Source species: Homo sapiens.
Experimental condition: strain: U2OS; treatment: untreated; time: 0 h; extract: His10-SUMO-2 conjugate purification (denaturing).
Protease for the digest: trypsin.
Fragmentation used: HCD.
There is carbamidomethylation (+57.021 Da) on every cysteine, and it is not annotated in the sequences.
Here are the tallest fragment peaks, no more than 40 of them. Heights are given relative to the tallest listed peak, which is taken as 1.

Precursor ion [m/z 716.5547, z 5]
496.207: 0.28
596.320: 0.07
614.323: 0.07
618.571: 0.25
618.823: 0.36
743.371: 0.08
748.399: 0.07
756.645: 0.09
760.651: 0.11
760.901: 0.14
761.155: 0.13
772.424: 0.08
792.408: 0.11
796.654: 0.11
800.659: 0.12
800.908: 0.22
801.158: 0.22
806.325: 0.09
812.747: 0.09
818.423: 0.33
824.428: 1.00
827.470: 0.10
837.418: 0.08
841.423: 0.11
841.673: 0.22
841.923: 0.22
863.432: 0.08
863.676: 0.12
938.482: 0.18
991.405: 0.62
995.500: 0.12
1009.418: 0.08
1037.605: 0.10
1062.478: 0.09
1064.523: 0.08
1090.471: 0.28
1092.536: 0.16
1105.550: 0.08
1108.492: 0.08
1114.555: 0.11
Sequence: ESYCQRQGVPMNSLRFLFEGQRIADNHTPK
Match probability: 0.60
Other possibilities: something else 0.40
Precursor neutral mass: 3577.737 Da
Ions assigned: y5 at 596.320 | y11^2+ at 618.823 | y19^3+ at 748.399 | y21^3+ at 824.428 | b8 at 1009.418 | b9 at 1108.492 | b6-18 at 806.325 | b8-18 at 991.405 | b8-18^2+ at 496.207 | b9-18 at 1090.471